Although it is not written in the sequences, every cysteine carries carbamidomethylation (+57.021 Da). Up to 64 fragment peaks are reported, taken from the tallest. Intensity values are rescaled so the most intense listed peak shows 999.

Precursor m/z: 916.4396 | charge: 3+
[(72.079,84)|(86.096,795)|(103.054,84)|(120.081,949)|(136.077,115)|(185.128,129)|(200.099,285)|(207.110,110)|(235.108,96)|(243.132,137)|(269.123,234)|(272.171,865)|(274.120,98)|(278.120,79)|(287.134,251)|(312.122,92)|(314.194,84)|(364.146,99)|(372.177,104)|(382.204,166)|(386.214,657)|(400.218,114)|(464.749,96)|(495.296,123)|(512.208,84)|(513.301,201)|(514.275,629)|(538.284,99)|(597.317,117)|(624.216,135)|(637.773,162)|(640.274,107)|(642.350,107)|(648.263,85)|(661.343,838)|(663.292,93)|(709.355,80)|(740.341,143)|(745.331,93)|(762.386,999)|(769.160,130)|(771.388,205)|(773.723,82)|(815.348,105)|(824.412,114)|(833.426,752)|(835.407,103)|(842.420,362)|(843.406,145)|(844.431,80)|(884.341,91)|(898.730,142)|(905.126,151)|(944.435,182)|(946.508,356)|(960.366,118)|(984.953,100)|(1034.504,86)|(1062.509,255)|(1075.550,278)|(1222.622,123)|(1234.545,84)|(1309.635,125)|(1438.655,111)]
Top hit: AQSLLEEAGYGDGFSFELATFQNPR, very high
Modified residues: none | Molecular formula: C123H179N31O41 | Matched intensity: 79% | Observed mass: 2746.297 Da | Residues whose order the peaks leave open: A1-Q2, G9-Y10, G11-D12, G13-F14, P24-R25
Peak annotations:
[(72.079,84) <?>|(86.096,795) <immonium L/I>|(103.054,84) <?>|(120.081,949) <immonium F>|(136.077,115) <immonium Y>|(185.128,129) <int. LA>|(200.099,285) <b2>|(207.110,110) <int. FS-CO>|(235.108,96) <int. FS>|(243.132,137) <int. LE>|(269.123,234) <b3-H2O>|(272.171,865) <y2>|(274.120,98) <?>|(278.120,79) <?>|(287.134,251) <b3>|(312.122,92) <?>|(314.194,84) <?>|(364.146,99) <?>|(372.177,104) <int. LEE>|(382.204,166) <b4-H2O>|(386.214,657) <y3>|(400.218,114) <b4>|(464.749,96) <y8-H2O^2+>|(495.296,123) <b5-H2O>|(512.208,84) <?>|(513.301,201) <b5>|(514.275,629) <y4>|(538.284,99) <y9^2+>|(597.317,117) <?>|(624.216,135) <?>|(637.773,162) <?>|(640.274,107) <?>|(642.350,107) <b6>|(648.263,85) <?>|(661.343,838) <y5>|(663.292,93) <?>|(709.355,80) <?>|(740.341,143) <?>|(745.331,93) <?>|(762.386,999) <y6>|(769.160,130) <?>|(771.388,205) <b7>|(773.723,82) <?>|(815.348,105) <?>|(824.412,114) <b8-H2O>|(833.426,752) <y7>|(835.407,103) <?>|(842.420,362) <b8>|(843.406,145) <y15^2+>|(844.431,80) <?>|(884.341,91) <?>|(898.730,142) <?>|(905.126,151) <?>|(944.435,182) <y17-H2O^2+>|(946.508,356) <y8>|(960.366,118) <?>|(984.953,100) <?>|(1034.504,86) <?>|(1062.509,255) <b10>|(1075.550,278) <y9>|(1222.622,123) <y10>|(1234.545,84) <b12>|(1309.635,125) <y11>|(1438.655,111) <b14>]

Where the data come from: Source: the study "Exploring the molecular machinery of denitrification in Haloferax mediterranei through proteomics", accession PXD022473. Derived from Haloferax mediterranei ATCC 33500. Sample conditions: strain: R-4 (ATCC 33500); material: membrane fraction (detergent micelles); genotype: wild type; treatment: anaerobic with 50 mM nitrate (denitrifying); time: 6 days anaerobic incubation; medium: 20% salt water with 0.5% yeast extract; extract: Triton X-100 solubilised membrane proteins; method: reversed-phase peptide LC, positive ESI QTOF, Auto MS/MS. For digestion, trypsin was used. Precursor fragmentation: CID.